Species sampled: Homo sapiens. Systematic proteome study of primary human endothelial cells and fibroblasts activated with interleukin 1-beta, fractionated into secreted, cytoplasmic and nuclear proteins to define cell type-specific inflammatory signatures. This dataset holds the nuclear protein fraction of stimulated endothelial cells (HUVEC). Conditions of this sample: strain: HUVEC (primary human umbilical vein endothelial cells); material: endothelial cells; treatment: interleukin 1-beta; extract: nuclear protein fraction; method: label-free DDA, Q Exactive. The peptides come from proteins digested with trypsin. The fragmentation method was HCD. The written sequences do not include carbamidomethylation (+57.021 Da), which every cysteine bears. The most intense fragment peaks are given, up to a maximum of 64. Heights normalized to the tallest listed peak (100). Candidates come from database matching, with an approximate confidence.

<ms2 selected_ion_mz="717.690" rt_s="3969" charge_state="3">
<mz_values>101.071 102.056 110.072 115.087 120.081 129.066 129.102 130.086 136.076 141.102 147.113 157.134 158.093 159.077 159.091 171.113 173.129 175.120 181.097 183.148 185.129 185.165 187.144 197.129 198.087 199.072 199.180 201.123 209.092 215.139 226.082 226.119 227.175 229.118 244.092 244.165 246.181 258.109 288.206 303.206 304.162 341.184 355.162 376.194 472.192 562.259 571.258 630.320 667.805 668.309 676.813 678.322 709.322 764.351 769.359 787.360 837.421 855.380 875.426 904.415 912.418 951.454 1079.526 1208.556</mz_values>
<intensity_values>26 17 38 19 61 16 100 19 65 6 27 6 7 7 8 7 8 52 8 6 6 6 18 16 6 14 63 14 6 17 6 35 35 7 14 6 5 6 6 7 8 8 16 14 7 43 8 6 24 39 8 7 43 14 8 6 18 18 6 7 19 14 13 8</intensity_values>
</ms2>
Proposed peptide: IITPQENFEQNKFGENSR
Match probability: 99%
Chemical formula: C93H143N27O32 | Monoisotopic mass: 2150.0392 Da | Backbone bonds with an ion: 11 of 17 | Source protein: Zinc finger protein 90 homolog (ZFP90, Q8TF47) | Species: Homo sapiens | Stretches of unproven order: P4-N7, G14-E15, N16-S17
Explained peaks: 101.071 (immonium Q); 102.056 (immonium E); 120.081 (immonium F); 158.093 (y1-NH3); 175.120 (y1); 199.180 (a2); 227.175 (b2); 355.162 (y6^2); 376.194 (y3); 562.259 (y5); 678.322 (y11^2); 709.322 (y6); 837.421 (y7); 855.380 (y14-NH3^2); 912.418 (y15^2); 951.454 (y8); 1079.526 (y9); 1208.556 (y10)